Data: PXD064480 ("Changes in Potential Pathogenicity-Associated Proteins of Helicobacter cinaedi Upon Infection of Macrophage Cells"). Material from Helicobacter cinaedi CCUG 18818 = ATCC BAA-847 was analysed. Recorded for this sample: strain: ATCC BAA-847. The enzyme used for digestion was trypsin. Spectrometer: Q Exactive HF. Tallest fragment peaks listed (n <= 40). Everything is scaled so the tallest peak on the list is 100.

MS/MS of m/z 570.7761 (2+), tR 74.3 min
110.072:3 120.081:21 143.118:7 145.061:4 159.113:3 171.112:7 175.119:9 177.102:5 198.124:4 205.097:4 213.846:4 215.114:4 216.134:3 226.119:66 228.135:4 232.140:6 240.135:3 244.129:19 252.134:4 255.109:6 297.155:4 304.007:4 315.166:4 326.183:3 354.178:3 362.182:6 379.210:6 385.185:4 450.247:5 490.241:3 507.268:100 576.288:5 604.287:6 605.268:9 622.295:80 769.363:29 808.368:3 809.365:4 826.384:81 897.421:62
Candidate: GSVAGFN[+0.9840]GAFGR (0.99)
Calculated monoisotopic mass: 1139.5360 Da
Precursor error: +1.5 ppm
Intensity explained: 92%
Cleavages seen: 10 of 11
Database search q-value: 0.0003
Precursor neutral mass: 1139.538 Da
Stretches of unproven order: G1-S2
Assignments:
110.072 3 ?
120.081 21 imm F
143.118 7 internal VA-CO
145.061 4 b2
159.113 3 ?
171.112 7 internal VA
175.119 9 y1
177.102 5 internal GF-CO
198.124 4 ?
205.097 4 internal GF
213.846 4 ?
215.114 4 y2-NH3
216.134 3 a3
226.119 66 b3-H2O
228.135 4 internal VAG
232.140 6 y2
240.135 3 ?
244.129 19 b3
252.134 4 ?
255.109 6 ?
297.155 4 b4-H2O
304.007 4 ?
315.166 4 b4
326.183 3 ?
354.178 3 b5-H2O
362.182 6 y3-NH3
379.210 6 y3
385.185 4 y7++
450.247 5 y4
490.241 3 y5-NH3
507.268 100 y5
576.288 5 ?
604.287 6 ?
605.268 9 y6-NH3
622.295 80 y6
769.363 29 y7
808.368 3 ?
809.365 4 y8-NH3
826.384 81 y8
897.421 62 y9